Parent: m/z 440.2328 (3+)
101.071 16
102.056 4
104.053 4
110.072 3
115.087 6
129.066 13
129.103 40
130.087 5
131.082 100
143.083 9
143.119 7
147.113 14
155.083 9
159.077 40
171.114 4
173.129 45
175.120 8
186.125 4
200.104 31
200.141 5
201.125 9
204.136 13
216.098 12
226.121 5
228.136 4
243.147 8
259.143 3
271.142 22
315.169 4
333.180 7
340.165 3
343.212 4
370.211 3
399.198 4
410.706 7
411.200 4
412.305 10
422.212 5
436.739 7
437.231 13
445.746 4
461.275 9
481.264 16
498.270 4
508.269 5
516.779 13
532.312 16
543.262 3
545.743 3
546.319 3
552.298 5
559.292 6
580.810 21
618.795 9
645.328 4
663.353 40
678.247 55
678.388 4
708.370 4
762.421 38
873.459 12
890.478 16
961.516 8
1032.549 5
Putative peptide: SAGAAAQVMAKEGK 0.99
Mods: none | Chemical formula: C54H95N17O19S | Theoretical neutral mass: 1317.6711 Da | Mass error: +4.2 ppm | Intensity explained: 72% | Cleavages seen: 12 of 13 | Neutral mass: 1317.677 Da
Fragment matches: y1 = 147.113 | y2 = 204.136 | y3 = 333.180 | y4 = 461.275 | y5 = 532.312 | y6 = 663.353 | y7 = 762.421 | y8 = 890.478 | y8 2+ = 445.746 | y9 = 961.516 | y9 2+ = 481.264 | y10 = 1032.549 | y10 2+ = 516.779 | y11 2+ = 552.298 | y12 2+ = 580.810 | b2 = 159.077 | b3 = 216.098 | y1-H2O = 129.103 | y1-NH3 = 130.087 | y2-H2O = 186.125 | y3-H2O = 315.169 | y8-NH3 = 873.459 | y8-H2O 2+ = 436.739 | y8-NH3 2+ = 437.231 | y10-NH3 2+ = 508.269 | b5-H2O = 340.165 | b6-H2O = 411.200 | a2 = 131.082 | internal AA-CO = 115.087 | internal AG = 129.066 | internal AA = 143.083 | internal AQ = 200.104 | internal AK = 200.141 | internal QV = 228.136 | internal AAQ = 271.142 | internal AAQV = 370.211 | Imm-Q = 101.071 | Imm-E = 102.056 | Imm-M = 104.053

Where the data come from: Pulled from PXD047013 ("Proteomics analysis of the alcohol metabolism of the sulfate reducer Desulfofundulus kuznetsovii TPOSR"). Source organism: Desulfofundulus sp. TPOSR. Recorded for this sample: strain: TPOSR (DSM 110707); genome: GCF_011393055.1; material: cells; treatment: lactate (20 mM) as electron donor; time: mid-exponential phase. Protein cleavage by trypsin. For these measurements the instrument was Orbitrap Exploris 480 and fragmentation was done by HCD.